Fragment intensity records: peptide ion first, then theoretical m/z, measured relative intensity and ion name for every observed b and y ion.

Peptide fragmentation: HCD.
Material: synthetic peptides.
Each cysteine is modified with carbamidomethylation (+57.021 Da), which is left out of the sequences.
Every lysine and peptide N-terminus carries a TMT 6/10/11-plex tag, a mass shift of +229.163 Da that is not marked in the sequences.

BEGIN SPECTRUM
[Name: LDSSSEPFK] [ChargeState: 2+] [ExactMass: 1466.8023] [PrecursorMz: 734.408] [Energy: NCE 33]
m/z	abundance	label
343.254	22	b1
376.276	19	y1
458.281	100	b2
523.344	2	y2
545.313	4	b3
620.397	51	y3
632.345	5	b4
719.377	8	b5
749.440	4	y4
836.472	4	y5
848.420	25	b6
923.504	5	y6
945.473	1	b7
1010.536	54	y7
1092.541	3	b8
1125.562	16	y8
END SPECTRUM

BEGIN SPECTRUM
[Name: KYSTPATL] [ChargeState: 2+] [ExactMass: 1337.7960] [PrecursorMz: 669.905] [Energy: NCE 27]
m/z	abundance	label
132.102	1	y1
233.150	12	y2
401.239	32	y4
469.789	39	b4++
502.287	3	y5
518.316	1	b5++
553.834	63	b6++
587.428	5	b1
604.358	100	b7++
750.491	2	b2
837.523	3	b3
938.571	19	b4
1106.661	4	b6
END SPECTRUM

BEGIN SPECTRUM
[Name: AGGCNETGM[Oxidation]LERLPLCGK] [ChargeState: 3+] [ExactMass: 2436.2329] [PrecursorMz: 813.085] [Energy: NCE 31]
m/z	abundance	label
301.207	33	b1
536.829	67	y7++
803.465	100	y5
818.366	33	b6
916.549	33	y6
END SPECTRUM

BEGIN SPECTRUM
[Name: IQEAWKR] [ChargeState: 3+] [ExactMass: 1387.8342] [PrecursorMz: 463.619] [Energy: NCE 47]
m/z	abundance	label
175.119	100	y1
266.692	3	y2++
343.254	83	b1
359.732	2	y3++
395.250	14	y4++
459.772	2	y5++
471.313	63	b2
523.801	5	y6++
532.377	2	y2
600.355	48	b3
671.393	18	b4
718.456	1	y3
789.493	3	y4
857.472	3	b5
918.536	1	y5
1046.594	2	y6
END SPECTRUM

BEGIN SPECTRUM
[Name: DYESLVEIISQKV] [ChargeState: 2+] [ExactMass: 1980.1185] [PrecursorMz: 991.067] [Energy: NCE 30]
m/z	abundance	label
345.197	42	b1
475.344	28	y2
508.260	18	b2
603.403	18	y3
637.303	41	b3
690.435	63	y4
724.335	25	b4
803.519	42	y5
837.419	44	b5
916.603	29	y6
932.527	100	b12++
936.488	48	b6
1045.646	50	y7
1065.530	47	b7
1144.714	27	y8
1178.614	33	b8
1257.798	10	y9
1291.698	24	b9
1344.830	22	y10
1378.730	6	b10
1473.873	7	y11
1636.936	8	y12
END SPECTRUM

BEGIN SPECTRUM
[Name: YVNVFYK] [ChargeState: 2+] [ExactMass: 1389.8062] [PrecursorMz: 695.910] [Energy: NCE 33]
m/z	abundance	label
376.276	77	y1
393.234	91	b1
492.302	73	b2
539.339	49	y2
606.345	59	b3
686.407	100	y3
705.413	64	b4
785.476	29	y4
852.482	38	b5
899.519	77	y5
998.587	41	y6
1015.545	24	b6
END SPECTRUM